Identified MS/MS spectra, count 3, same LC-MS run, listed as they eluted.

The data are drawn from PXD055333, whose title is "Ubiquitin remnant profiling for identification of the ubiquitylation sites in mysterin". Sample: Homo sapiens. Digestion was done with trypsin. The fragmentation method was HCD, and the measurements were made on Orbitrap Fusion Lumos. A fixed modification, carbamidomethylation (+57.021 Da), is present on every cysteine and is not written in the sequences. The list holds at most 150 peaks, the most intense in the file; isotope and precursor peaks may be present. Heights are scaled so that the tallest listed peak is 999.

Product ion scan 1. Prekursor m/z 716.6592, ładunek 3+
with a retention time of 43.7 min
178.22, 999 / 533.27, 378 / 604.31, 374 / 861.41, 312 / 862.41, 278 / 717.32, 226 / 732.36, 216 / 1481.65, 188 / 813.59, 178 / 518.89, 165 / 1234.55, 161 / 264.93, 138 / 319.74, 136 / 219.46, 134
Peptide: EEQGDLK[GG]CGGVEQASSSPR
Match confidence: 0.90
Other contenders: n/a
Formula: C84H138N28O36S
Protein match: Zinc finger MYM-type protein 4 (ZMYM4, Q5VZL5)
Organism: Homo sapiens
Peak assignments: 533.27 y(5), 604.31 y(6), 732.36 y(7), 861.41 y(8), 862.41 y(8) isotope, 1234.55 y(12)

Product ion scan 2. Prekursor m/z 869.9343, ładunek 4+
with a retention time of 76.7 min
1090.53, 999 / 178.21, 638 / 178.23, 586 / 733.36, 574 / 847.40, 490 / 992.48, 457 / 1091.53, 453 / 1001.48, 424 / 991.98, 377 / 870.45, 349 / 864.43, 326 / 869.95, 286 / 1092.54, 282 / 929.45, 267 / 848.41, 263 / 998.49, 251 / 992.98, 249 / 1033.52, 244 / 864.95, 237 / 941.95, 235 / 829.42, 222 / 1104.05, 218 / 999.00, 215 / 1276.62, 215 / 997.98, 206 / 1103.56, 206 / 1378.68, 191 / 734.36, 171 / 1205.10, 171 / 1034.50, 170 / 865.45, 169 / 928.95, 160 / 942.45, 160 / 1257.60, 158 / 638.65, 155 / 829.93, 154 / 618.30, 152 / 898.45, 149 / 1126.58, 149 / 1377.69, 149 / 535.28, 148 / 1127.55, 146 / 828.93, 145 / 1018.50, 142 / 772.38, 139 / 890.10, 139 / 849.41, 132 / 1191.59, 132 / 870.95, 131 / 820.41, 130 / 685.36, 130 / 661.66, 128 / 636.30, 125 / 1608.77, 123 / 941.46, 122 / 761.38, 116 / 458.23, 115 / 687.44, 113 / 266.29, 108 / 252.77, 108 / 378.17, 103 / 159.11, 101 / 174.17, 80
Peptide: LK[GG]TEQGGAHFSVSSLAEGSVTSVGSVNPAENFR
Match confidence: 0.90
Other contenders: n/a
Formula: C148H234N44O53
Protein match: X-ray repair cross-complementing protein 5 (XRCC5, P13010)
Organism: Homo sapiens
Peak assignments: 618.30 y(5)-H2O, 636.30 y(5), 638.65 b(18)+++, 685.36 b(12)++, 733.36 y(6), 734.36 y(6) isotope, 772.38 b(14)++, 820.41 b(15)-NH3++, 828.93 b(15)++, 829.42 b(15)++ isotope, 829.93 b(15)++ 2nd isotope, 847.40 y(7), 848.41 y(7) isotope, 849.41 y(7) 2nd isotope, 864.43 b(16)++, 928.95 b(17)++, 929.45 y(8)-NH3, 991.98 b(19)-H2O++, 992.48 b(19)-H2O++ isotope, 992.98 b(19)-H2O++ 2nd isotope, 1018.50 b(9)-H2O, 1033.52 y(9), 1090.53 y(10), 1091.53 y(10) isotope, 1092.54 y(10) 2nd isotope, 1257.60 b(25)-NH3++, 1276.62 y(12), 1377.69 y(13)

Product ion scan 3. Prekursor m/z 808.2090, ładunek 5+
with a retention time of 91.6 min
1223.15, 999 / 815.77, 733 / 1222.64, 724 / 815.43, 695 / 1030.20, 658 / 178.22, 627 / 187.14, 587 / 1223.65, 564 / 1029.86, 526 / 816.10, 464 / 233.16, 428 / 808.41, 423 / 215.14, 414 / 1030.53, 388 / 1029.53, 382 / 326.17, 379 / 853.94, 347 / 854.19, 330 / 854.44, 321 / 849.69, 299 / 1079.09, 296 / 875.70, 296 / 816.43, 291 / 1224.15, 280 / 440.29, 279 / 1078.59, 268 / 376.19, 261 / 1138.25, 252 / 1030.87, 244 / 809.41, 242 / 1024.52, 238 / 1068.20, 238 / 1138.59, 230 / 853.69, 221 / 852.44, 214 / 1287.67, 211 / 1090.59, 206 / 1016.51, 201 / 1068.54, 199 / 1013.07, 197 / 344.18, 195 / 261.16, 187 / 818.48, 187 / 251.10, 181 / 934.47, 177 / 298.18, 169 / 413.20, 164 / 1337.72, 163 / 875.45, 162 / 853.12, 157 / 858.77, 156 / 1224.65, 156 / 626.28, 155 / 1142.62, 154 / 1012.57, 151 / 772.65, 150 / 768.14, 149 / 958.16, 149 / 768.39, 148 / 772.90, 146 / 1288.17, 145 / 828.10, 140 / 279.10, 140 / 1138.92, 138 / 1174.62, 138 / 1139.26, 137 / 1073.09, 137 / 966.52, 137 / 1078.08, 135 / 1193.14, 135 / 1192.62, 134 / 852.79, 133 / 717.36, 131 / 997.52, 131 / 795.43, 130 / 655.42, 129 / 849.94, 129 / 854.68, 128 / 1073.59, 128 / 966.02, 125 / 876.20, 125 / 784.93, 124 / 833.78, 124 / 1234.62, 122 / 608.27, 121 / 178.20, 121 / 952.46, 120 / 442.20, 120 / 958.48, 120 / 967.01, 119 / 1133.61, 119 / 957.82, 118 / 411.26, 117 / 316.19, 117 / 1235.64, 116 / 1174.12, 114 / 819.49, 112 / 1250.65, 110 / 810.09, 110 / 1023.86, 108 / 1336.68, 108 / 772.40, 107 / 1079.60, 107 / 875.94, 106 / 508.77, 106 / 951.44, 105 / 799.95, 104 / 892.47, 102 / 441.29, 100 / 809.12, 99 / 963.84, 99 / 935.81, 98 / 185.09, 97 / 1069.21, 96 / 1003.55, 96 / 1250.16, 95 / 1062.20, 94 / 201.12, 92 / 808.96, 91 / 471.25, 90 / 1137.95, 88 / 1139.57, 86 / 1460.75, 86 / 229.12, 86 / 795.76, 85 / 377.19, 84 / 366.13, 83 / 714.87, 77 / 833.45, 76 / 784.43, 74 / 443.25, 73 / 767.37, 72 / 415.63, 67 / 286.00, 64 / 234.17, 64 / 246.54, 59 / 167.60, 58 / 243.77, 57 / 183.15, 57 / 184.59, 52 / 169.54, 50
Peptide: IFDYSPLDPTQDFNTQMTK[GG]LGHGLLSGQYSKPPVK
Match confidence: 0.90
Other contenders: n/a
Formula: C182H278N46O56S
Protein match: Ubiquitin carboxyl-terminal hydrolase 13 (USP13, Q92995)
Organism: Homo sapiens
Peak assignments: 233.16 a(2), 234.17 a(2) isotope, 261.16 b(2), 316.19 y(8)+++, 376.19 b(3), 377.19 b(3) isotope, 440.29 y(4), 441.29 y(4) isotope, 608.27 b(5)-H2O, 626.28 b(5), 655.42 y(6), 784.43 y(15)++, 784.93 y(15)++ isotope, 795.43 y(21)+++, 795.76 y(21)+++ isotope, 818.48 y(7), 833.45 y(22)+++, 833.78 y(22)+++ isotope, 951.44 b(8), 1003.55 y(9), 1012.57 y(18)++, 1013.07 y(18)++ isotope, 1029.53 y(27)+++, 1029.86 y(27)+++ isotope, 1030.20 y(27)+++ 2nd isotope, 1030.53 y(27)+++ 3rd isotope, 1078.08 y(19)++, 1078.59 y(19)++ isotope, 1079.09 y(19)++ 2nd isotope, 1079.60 y(19)++ 3rd isotope, 1090.59 y(10), 1133.61 y(20)-NH3++